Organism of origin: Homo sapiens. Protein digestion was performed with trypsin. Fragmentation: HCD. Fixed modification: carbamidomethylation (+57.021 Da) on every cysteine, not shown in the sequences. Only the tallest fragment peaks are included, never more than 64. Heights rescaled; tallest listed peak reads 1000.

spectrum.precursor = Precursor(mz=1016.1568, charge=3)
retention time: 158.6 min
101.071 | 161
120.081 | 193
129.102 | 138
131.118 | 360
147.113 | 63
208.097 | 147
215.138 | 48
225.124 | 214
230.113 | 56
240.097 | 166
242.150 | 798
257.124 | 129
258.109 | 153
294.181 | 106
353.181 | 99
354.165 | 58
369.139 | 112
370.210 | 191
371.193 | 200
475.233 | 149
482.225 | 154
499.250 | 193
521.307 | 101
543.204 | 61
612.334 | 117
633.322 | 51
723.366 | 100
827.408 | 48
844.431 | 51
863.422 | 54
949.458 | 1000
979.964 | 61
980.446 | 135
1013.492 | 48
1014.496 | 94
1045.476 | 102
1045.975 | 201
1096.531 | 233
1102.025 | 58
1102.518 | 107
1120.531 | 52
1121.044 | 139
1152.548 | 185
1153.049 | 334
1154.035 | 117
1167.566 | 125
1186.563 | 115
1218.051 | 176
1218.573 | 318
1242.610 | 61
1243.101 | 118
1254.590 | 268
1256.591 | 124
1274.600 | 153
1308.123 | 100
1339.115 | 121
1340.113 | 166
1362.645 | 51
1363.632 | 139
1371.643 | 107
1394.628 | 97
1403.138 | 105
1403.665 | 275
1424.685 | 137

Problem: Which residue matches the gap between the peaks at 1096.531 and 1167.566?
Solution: The residue mass of alanine (A) is 71.037, which matches the gap of 71.035.

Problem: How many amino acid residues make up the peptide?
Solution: Peptide length = 27 residues.

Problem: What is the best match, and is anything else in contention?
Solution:
- LQQELMTLMM(+15.99)SGDKGISAFPESDNLFK [0.85]
- LQQELMTLM(+15.99)MSGDKGISAFPESDNLFK [0.10]

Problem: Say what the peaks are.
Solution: 101.07 [immonium Q]; 120.08 [immonium F]; 129.10 [y1-H2O]; 147.11 [y1]; 215.14 [TL internal]; 225.12 [b2-NH3]; 230.11 [QE-CO internal]; 240.10 [QE-H2O internal]; 242.15 [b2]; 257.12 [QQ internal]; 258.11 [QE internal]; 294.18 [y2]; 353.18 [b3-NH3]; 370.21 [b3]; 371.19 [QEL internal]; 475.23 [y8²⁺]; 482.23 [b4-NH3]; 499.25 [b4]; 521.31 [y4]; 543.20 [PESDN internal]; 612.33 [b5]; 723.37 [y6]; 827.41 [b7-NH3]; 844.43 [b7]; 949.46 [y8]; 979.96 [y18²⁺]; 1045.48 [y19²⁺]; 1045.98 [y19²⁺ 13C]; 1096.53 [y9]; 1102.03 [y20²⁺]; 1102.52 [y20²⁺ 13C]; 1152.55 [y21²⁺]; 1153.05 [y21²⁺ 13C]; 1154.04 [b21-NH3²⁺]; 1167.57 [y10]; 1218.05 [y22²⁺]; 1218.57 [b10-NH3]; 1242.61 [y23-CH4SO²⁺]; 1243.10 [y23-CH4SO²⁺ 13C]; 1254.59 [y11]; 1274.60 [y23²⁺]; 1339.12 [y24²⁺]; 1394.63 [y25-NH3²⁺]; 1403.14 [y25²⁺]; 1424.69 [y13]

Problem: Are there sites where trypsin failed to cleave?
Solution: Missed cleavage count: 1; located after K14.